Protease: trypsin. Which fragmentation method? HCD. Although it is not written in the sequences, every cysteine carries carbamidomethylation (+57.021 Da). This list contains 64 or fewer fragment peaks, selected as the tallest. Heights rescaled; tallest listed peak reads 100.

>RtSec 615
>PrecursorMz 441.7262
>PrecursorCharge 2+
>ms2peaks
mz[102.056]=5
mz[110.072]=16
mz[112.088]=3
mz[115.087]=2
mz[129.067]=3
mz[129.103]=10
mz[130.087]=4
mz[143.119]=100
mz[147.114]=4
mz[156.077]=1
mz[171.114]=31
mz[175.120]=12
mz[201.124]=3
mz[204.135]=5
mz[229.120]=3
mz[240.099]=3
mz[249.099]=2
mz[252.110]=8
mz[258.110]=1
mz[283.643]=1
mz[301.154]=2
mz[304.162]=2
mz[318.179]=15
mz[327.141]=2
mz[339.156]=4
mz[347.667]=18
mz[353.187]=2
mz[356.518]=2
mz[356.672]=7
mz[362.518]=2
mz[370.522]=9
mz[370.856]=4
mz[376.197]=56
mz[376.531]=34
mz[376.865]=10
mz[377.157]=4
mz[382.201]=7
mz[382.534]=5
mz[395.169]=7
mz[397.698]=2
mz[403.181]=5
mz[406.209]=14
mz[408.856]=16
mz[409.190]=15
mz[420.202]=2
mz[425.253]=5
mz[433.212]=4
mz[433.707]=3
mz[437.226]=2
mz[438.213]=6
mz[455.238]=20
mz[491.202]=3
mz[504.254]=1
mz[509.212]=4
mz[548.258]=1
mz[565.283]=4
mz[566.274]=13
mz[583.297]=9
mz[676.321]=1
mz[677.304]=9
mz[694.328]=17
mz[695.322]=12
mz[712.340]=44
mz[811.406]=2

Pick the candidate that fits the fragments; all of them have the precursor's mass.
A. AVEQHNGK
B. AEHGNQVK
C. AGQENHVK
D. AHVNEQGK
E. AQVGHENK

AVEQHNGK (A). The b and y ions that match come to 10 for A, 5 for B, 4 for C, 4 for D and 3 for E.

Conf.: 0.99
Assignments: a2 = 143.119 | y6 = 712.340 | b2 = 171.114 | y4 = 455.238 | y6-18^2 = 347.667 | y6-18 = 694.328 | imm(H) = 110.072 | y3 = 318.179 | y7^2 = 406.209 | y5-17 = 566.274 | y1-18 = 129.103 | y5 = 583.297 | internal-HN = 252.110 | internal-EQH = 395.169 | y6^2 = 356.672 | y4-17 = 438.213 | imm(E) = 102.056 | y2 = 204.135 | internal-EQH-18 = 377.157 | y1 = 147.114 | precursor-17^2 = 433.212 | y1-17 = 130.087 | internal-EQHN = 509.212 | internal-VE-28 = 201.124 | internal-VE = 229.120 | internal-EQ-18 = 240.099 | y4-18 = 437.226 | y7-17^2 = 397.698 | y7 = 811.406 | y3-17 = 301.154 | internal-EQ = 258.110